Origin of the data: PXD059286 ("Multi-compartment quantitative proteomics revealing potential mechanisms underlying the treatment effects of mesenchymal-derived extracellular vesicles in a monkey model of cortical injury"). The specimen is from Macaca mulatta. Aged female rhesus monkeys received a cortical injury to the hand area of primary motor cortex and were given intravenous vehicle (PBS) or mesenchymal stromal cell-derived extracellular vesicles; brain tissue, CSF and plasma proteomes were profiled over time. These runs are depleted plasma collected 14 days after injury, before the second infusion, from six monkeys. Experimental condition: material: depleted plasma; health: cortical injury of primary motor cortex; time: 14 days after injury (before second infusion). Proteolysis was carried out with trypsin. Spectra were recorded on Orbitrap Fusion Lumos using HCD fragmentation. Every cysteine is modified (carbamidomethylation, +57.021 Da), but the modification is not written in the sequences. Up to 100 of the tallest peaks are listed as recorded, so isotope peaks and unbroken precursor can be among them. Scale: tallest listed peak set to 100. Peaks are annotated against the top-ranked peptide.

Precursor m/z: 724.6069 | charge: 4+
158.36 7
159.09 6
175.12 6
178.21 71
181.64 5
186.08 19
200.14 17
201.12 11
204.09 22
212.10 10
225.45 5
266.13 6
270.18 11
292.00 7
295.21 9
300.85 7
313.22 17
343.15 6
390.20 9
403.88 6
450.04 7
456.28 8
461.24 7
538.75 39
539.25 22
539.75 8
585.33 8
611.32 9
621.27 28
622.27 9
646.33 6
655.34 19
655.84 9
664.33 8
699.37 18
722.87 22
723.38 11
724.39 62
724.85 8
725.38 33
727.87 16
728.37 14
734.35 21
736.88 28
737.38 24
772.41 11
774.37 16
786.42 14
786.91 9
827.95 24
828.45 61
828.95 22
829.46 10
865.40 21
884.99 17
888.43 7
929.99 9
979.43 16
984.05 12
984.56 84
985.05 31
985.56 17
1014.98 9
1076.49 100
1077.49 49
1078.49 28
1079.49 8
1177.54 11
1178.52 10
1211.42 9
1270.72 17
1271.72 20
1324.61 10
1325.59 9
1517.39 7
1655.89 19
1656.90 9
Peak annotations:
390.20,y4
461.24,y5
621.27,y6
734.35,y7
865.40,y8
979.43,y9
1076.49,y10
538.75,y10^2
1177.54,y11
1324.61,y12
456.28,b4
585.33,b5
699.37,b6
655.34,b13^2
736.88,b14^2
786.42,b15^2
611.32,b12-17^2
646.33,b13-18^2
727.87,b14-18^2
201.12,a2
343.15,internal PNM
539.25,y10^2 13C
539.75,y10^2 13C2
622.27,y6 13C
655.84,b13^2 13C
728.37,b14-18^2 13C
737.38,b14^2 13C
786.91,b15^2 13C
1077.49,y10 13C
1078.49,y10 13C2
1079.49,y10 13C3
Call: EVKVENPKADAGAYVFTPNMICAGGEK (99%)
Mods: only the fixed ones | Elemental formula: C126H199N33O41S2 | Calculated monoisotopic mass: 2894.3943 Da | Mass error: +1.5 ppm | Intensity explained: 42% | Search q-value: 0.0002 | Observed mass: 2894.398 Da